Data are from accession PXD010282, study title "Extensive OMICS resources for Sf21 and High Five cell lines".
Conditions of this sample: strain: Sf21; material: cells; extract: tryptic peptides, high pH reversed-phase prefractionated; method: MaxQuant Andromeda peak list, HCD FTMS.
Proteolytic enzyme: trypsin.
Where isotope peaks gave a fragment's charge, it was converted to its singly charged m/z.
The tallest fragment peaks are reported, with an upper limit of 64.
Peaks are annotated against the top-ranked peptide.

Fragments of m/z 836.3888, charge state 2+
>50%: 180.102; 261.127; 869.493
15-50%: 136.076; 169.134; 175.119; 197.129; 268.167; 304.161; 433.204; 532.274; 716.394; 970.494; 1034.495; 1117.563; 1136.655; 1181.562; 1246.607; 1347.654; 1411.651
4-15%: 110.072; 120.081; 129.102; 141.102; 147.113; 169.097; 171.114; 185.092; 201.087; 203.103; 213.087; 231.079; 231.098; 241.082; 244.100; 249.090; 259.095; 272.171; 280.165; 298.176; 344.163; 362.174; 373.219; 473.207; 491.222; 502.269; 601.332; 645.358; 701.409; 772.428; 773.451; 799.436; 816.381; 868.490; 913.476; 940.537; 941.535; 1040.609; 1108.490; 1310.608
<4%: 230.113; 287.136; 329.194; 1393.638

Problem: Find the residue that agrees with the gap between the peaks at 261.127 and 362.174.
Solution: The gap equals 101.047 and corresponds to threonine (T), which has a residue mass of 101.048.

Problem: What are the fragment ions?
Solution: 261.127 is b_2; 1117.563 is y_10-CH4SO; 970.494 is y_9-CH4SO; 1347.654 is y_12-CH4SO; 304.161 is y_2; 433.204 is y_3; 175.119 is y_1; 197.129 is b_2-CH4SO; 532.274 is y_4; 1034.495 is y_9; 1181.562 is y_10; 716.394 is y_6; 1246.607 is y_11-CH4SO; 1411.651 is y_12; 362.174 is b_3; 120.081 is imm. F; 645.358 is y_5; 344.163 is b_3-H2O; 913.476 is y_8-CH4SO; 298.176 is b_3-CH4SO; 1310.608 is y_11; 799.436 is y_7-CH4SO; 473.207 is b_4-H2O; 491.222 is b_4; 1393.638 is y_12-H2O; 287.136 is y_2-NH3

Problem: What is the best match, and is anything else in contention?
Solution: LM(ox)TEFGNM(ox)ALVEER
Assignment confidence: secure, 99%

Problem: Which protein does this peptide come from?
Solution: Periodic tryptophan protein 2 homolog (LOC118263836, A0A9R0E8Z7, Spodoptera frugiperda), residues 679 to 692 (not unique: other genes encoding it, 1).

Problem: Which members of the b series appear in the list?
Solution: b2, b3 and b4.

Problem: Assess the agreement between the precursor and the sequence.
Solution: Using the theoretical m/z of 836.3895, one obtains an error of -0.8 ppm.

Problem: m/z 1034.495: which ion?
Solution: Assignment for m/z 1034.495: y_9, i.e. the last 9 residues (GNMALVEER), charge 1+.